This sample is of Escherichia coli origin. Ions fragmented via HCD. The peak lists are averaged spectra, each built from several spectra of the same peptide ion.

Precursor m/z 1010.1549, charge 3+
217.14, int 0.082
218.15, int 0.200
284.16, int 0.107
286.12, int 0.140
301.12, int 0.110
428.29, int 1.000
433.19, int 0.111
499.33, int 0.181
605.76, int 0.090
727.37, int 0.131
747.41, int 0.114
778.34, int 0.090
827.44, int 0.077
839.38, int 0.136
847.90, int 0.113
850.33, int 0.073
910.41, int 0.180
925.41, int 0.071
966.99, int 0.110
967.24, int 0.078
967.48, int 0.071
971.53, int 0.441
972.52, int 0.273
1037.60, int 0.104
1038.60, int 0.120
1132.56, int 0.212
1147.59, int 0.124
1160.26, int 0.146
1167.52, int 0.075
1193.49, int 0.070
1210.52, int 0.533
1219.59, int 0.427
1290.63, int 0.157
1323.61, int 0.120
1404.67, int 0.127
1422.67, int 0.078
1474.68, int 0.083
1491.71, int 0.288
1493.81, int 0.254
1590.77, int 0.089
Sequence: GANFDKYA[Trimethyl]GQDIVSNASC[Carbamidomethyl]TTNC[Carbamidomethyl]LAPLAK
Match probability: 60%
Interpreted peaks:
217.14, int 0.082 (unknown)
218.15, int 0.200 (y2)
284.16, int 0.107 (unknown)
286.12, int 0.140 (unknown)
301.12, int 0.110 (GQD internal)
428.29, int 1.000 (y4)
433.19, int 0.111 (unknown)
499.33, int 0.181 (y5)
605.76, int 0.090 (unknown)
727.37, int 0.131 (unknown)
747.41, int 0.114 (unknown)
778.34, int 0.090 (b7-H2O)
827.44, int 0.077 (unknown)
839.38, int 0.136 (unknown)
847.90, int 0.113 (unknown)
850.33, int 0.073 (unknown)
910.41, int 0.180 (unknown)
925.41, int 0.071 (unknown)
966.99, int 0.110 (unknown)
967.24, int 0.078 (unknown)
967.48, int 0.071 (y26+++)
971.53, int 0.441 (unknown)
972.52, int 0.273 (unknown)
1037.60, int 0.104 (unknown)
1038.60, int 0.120 (unknown)
1132.56, int 0.212 (unknown)
1147.59, int 0.124 (unknown)
1160.26, int 0.146 (unknown)
1167.52, int 0.075 (unknown)
1193.49, int 0.070 (unknown)
1210.52, int 0.533 (unknown)
1219.59, int 0.427 (unknown)
1290.63, int 0.157 (unknown)
1323.61, int 0.120 (unknown)
1404.67, int 0.127 (b13-NH3)
1422.67, int 0.078 (unknown)
1474.68, int 0.083 (unknown)
1491.71, int 0.288 (b14-NH3)
1493.81, int 0.254 (unknown)
1590.77, int 0.089 (y15-NH3)